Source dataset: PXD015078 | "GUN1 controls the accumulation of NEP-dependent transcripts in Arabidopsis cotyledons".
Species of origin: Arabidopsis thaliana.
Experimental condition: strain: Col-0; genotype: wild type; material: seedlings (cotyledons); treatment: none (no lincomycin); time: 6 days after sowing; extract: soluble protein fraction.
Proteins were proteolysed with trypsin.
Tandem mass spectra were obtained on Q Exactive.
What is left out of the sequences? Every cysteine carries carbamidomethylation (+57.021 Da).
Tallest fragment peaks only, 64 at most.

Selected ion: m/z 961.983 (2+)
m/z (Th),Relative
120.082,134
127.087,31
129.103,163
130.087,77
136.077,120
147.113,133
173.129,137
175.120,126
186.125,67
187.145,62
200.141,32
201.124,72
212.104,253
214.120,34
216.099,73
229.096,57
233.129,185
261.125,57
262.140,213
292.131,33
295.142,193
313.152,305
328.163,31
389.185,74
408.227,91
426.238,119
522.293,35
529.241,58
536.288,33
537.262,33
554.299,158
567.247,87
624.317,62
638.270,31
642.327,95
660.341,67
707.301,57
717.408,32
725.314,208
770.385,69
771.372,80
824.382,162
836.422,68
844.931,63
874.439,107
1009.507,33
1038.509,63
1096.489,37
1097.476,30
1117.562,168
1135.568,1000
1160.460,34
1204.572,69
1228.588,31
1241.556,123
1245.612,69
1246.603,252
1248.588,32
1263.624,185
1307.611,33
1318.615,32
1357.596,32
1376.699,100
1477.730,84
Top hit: FSPNTLQPTIVSASW(diox)DK
ID confidence: 85%
Chemical formula: C86H131N21O29
Calculated monoisotopic mass: 1921.9422 Da
Matched intensity: 68%
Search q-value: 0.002
Protein match: Small ribosomal subunit protein RACK1z (RACK1A, O24456)
Residues: 158-174
Taxon: Arabidopsis thaliana
Measured neutral mass: 1921.951 Da
Annotated peaks: 147.113 y1, 262.140 y2, 567.247 y4, 638.270 y5, 725.314 y6, 824.382 y7, 1038.509 y9, 1135.568 y10, 1263.624 y11, 1376.699 y12, 1477.730 y13, 844.931 y15++, 660.341 b6, 129.103 y1-H2O, 130.087 y1-NH3, 707.301 y6-H2O, 1117.562 y10-H2O, 1245.612 y11-H2O, 1246.603 y11-NH3, 836.422 y15-NH3++, 529.241 b5-H2O, 642.327 b6-H2O, 770.385 b7-H2O, 771.372 b7-NH3, 212.104 internal PN, 216.099 internal NT, 295.142 internal PNT-H2O, 313.152 internal PNT, 426.238 internal PNTL, 120.082 imm. F